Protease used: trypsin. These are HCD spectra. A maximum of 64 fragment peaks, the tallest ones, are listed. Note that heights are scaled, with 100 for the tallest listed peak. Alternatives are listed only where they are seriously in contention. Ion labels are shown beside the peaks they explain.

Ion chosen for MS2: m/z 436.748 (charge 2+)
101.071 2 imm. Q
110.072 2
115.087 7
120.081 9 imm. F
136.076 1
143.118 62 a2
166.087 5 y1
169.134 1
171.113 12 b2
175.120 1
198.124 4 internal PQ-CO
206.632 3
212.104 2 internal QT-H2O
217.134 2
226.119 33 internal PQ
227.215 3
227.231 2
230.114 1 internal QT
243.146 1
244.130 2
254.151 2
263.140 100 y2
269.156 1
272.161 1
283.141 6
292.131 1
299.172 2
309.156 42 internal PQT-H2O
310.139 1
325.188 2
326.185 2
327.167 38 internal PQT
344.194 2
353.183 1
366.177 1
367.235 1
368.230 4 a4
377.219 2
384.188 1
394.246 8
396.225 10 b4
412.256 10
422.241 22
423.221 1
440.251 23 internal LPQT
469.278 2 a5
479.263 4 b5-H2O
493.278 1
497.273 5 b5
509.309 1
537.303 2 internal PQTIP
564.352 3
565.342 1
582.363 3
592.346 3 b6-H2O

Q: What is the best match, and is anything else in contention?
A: GLPQTIPF [high]